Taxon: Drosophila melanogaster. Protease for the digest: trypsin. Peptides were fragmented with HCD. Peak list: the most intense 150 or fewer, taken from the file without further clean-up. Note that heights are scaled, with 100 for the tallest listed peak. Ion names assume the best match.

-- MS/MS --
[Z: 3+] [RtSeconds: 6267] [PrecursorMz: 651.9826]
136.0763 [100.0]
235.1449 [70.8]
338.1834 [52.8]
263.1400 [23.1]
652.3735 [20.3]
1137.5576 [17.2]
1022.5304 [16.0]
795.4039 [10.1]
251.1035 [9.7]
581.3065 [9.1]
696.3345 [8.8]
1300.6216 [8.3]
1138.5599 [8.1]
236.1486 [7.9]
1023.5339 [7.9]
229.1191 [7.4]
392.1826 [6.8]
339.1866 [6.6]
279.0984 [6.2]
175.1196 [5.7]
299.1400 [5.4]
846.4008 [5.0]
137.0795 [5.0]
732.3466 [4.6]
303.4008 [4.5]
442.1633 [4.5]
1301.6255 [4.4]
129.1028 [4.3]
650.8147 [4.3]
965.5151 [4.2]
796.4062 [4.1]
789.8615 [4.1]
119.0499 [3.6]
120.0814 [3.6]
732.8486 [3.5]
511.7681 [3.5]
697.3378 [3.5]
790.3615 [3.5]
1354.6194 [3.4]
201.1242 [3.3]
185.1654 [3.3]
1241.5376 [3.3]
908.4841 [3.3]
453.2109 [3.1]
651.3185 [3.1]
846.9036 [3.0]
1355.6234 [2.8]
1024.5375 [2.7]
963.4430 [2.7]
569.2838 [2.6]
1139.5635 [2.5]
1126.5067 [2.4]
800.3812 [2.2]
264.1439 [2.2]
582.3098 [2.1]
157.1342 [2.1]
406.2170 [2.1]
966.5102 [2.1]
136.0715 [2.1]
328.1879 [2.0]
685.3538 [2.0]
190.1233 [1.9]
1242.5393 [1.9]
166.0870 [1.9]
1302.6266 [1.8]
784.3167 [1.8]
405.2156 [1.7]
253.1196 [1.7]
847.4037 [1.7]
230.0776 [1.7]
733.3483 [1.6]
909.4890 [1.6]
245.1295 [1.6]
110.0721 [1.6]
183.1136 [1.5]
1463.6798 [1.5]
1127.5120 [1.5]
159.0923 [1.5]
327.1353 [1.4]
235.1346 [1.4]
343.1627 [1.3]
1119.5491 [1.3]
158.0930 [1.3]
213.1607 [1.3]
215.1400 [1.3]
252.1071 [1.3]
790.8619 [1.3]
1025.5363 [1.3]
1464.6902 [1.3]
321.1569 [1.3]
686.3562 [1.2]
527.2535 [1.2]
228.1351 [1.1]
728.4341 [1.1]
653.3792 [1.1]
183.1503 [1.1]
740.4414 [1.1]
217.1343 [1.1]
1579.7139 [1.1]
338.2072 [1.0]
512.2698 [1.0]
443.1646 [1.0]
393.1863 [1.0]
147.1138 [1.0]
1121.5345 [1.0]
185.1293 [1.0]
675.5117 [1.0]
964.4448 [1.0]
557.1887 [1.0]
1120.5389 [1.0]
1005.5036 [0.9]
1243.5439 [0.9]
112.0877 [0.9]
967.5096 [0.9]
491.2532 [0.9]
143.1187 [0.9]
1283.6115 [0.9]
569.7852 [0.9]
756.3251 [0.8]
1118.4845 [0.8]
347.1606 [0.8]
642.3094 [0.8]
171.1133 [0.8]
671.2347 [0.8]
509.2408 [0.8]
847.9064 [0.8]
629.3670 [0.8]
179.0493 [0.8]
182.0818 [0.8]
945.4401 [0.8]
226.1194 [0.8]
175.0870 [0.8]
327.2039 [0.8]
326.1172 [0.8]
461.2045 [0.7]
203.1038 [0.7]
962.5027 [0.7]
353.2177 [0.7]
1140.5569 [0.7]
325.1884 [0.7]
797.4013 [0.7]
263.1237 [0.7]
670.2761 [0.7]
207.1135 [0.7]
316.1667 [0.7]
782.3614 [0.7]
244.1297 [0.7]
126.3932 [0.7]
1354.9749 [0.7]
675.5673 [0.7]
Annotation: 175.1196 [y1 +R], 338.1834 [y2 +Y], 453.2109 [y3 +D], 581.3065 [y4 +K], 696.3345 [y5 +D], 795.4039 [y6 +V], 908.4841 [y7 +L], 965.5151 [y8 +G], 1022.5304 [y9 +G], 511.7681 [y9++], 1137.5576 [y10 +D], 569.2838 [y10++], 1300.6216 [y11 +Y], 1463.6798 [y12 +Y], 732.3466 [y12++], 789.8615 [y13++ +D], 846.4008 [y14++ +I], 263.1400 [b2 +YV], 491.2532 [b4 +ID], 158.0930 [y1-NH3], 321.1569 [y2-NH3], 1005.5036 [y9-NH3], 1119.5491 [y10-H2O], 1120.5389 [y10-NH3], 245.1295 [b2-H2O], 235.1449 [a2], 143.1187 [internal-GL-CO], 171.1133 [internal-GL], 185.1654 [internal-VI-CO], 201.1242 [internal-ID-CO], 213.1607 [internal-VI], 228.1351 [internal-GGL], 229.1191 [internal-ID], 230.0776 [internal-DGG], 244.1297 [internal-DK], 251.1035 [internal-DY-CO], 279.0984 [internal-DY], 299.1400 [internal-YY-CO], 327.1353 [internal-YY], 327.2039 [internal-GGLV], 328.1879 [internal-VID], 343.1627 [internal-DGGL], 392.1826 [internal-IDY], 442.1633 [internal-DYY], 557.1887 [internal-DYYD], 112.0877 [immonium R-NH3], 136.0763 [immonium Y], 137.0795 [immonium Y M+1], 236.1486 [a2 M+1], 252.1071 [internal-DY-CO M+1], 264.1439 [b2 M+1], 339.1866 [y2 M+1], 393.1863 [internal-IDY M+1], 443.1646 [internal-DYY M+1], 512.2698 [y9++ M+1], 569.7852 [y10++ M+1], 582.3098 [y4 M+1], 697.3378 [y5 M+1], 732.8486 [y12++ M+1], 733.3483 [y12++ M+2], 790.3615 [y13++ M+1], 790.8619 [y13++ M+2], 796.4062 [y6 M+1], 846.9036 [y14++ M+1], 847.4037 [y14++ M+2], 847.9064 [y14++ M+3], 909.4890 [y7 M+1], 966.5102 [y8 M+1], 967.5096 [y8 M+2], 1023.5339 [y9 M+1], 1024.5375 [y9 M+2], 1025.5363 [y9 M+3], 1121.5345 [y10-NH3 M+1], 1138.5599 [y10 M+1], 1139.5635 [y10 M+2], 1140.5569 [y10 M+3], 1301.6255 [y11 M+1], 1302.6266 [y11 M+2], 1464.6902 [y12 M+1]
Putative IDs:
1) YVIDYYDGGLVDKDYR, probability 99%
Modified residues: none | Monoisotopic mass: 1952.9156 Da | Error: +5.3 ppm | Taxon: Drosophila melanogaster | Observed mass: 1952.926 Da | Residues whose order the peaks leave open: Y1-V2